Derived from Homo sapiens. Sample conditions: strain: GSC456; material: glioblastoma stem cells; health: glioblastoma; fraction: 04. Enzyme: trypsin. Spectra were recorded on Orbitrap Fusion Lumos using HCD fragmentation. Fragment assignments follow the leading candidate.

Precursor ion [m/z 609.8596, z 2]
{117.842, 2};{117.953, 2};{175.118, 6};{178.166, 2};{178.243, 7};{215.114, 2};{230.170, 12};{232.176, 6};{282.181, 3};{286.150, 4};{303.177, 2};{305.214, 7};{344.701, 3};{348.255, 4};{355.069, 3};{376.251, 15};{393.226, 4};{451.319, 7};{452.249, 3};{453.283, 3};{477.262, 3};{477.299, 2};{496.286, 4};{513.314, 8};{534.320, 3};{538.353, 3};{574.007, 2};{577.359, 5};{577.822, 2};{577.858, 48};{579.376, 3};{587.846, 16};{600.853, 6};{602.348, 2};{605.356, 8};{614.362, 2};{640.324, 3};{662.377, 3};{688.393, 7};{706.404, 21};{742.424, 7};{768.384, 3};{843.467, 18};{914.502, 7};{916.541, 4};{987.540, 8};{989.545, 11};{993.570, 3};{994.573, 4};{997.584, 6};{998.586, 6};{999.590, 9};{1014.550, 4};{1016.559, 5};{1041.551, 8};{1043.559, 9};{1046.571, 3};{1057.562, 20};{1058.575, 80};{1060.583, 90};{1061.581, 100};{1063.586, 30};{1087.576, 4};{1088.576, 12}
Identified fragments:
| m/z | ion |
|---|---|
| 175.12 | y1 +R |
| 303.18 | y3 +AG |
| 513.31 | y5 +PI |
| 614.36 | y6 +T |
| 742.42 | y8 +GA |
| 843.47 | y9 +T |
| 376.25 | b1 +[TMTpro]-A |
| 477.30 | b2 +T |
| 534.32 | b3 +G |
| 605.36 | b4 +A |
| 706.40 | b5 +T |
| 916.54 | b7 +PI |
| 215.11 | y2-NH3 |
| 286.15 | y3-NH3 |
| 496.29 | y5-NH3 |
| 688.39 | b5-H2O |
| 348.26 | a1 |
| 577.36 | a4 |
| 600.85 | parent-H2O 2+ |
| 305.21 | cleaved tag |
Top candidate: [TMTpro]-ATGATPIAGR
Posterior probability: 99%
Calculated monoisotopic mass: 1217.7053 Da
Precursor error: -0.5 ppm
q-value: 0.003
Precursor neutral mass: 1217.705 Da
Specificity: one end was not made by the enzyme
Order not shown by the fragments: P6-I7, A8-G9